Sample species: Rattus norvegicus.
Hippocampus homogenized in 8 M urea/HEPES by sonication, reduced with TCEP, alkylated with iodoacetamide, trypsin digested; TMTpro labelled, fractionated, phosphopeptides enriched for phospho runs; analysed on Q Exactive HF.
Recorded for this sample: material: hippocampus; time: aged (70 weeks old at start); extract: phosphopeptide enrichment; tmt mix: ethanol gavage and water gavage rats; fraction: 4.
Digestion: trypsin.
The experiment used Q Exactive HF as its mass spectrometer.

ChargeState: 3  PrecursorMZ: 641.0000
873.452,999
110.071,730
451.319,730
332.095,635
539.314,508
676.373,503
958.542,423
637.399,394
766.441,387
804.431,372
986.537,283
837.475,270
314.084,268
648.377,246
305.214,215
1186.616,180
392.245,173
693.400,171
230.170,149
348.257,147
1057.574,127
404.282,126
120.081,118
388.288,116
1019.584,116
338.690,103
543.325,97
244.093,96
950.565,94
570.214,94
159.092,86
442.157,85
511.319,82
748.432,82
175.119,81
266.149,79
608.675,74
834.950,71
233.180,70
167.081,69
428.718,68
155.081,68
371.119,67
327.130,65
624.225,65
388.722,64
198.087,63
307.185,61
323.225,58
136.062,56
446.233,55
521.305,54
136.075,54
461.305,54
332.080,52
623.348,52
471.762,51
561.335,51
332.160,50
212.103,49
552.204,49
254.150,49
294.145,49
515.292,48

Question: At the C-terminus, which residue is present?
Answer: K (lysine).

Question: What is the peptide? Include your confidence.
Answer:
  [TMTpro]-SFHQS[Phospho]LAEWK[TMTpro], probability 99%

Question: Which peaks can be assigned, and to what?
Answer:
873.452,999 b5-H3PO4
110.071,730 imm(H)
451.319,730 y1
332.095,635 none
539.314,508 b2
676.373,503 b3
958.542,423 none
637.399,394 y2
766.441,387 y3
804.431,372 b4
986.537,283 b6-H3PO4
837.475,270 y4
314.084,268 none
648.377,246 a3
305.214,215 cleaved tag
1186.616,180 b8-H3PO4
392.245,173 b1
693.400,171 none
230.170,149 none
348.257,147 none
1057.574,127 b7-H3PO4
404.282,126 none
120.081,118 imm(F)
388.288,116 none
1019.584,116 y6-H3PO4
338.690,103 b3 2+
543.325,97 none
244.093,96 none
950.565,94 y5
570.214,94 none
159.092,86 imm(W)
442.157,85 none
511.319,82 a2
748.432,82 y3-H2O
175.119,81 none
266.149,79 none
608.675,74 none
834.950,71 none
233.180,70 none
167.081,69 none
428.718,68 none
155.081,68 none
371.119,67 none
327.130,65 none
624.225,65 none
388.722,64 none
198.087,63 none
307.185,61 none
323.225,58 none
136.062,56 none
446.233,55 none
521.305,54 b2-H2O
136.075,54 none
461.305,54 none
332.080,52 none
623.348,52 none
471.762,51 none
561.335,51 none
332.160,50 none
212.103,49 none
552.204,49 none
254.150,49 none
294.145,49 none
515.292,48 none

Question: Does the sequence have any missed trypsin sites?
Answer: No site was missed.

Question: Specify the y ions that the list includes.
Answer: y1, y2, y3, y4 and y5.

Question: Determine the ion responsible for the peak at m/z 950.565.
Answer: m/z 950.565 is due to y5, that is, the last 5 residues (LAEWK), charge 1+.

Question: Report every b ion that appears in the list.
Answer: b1, b2, b3 and b4.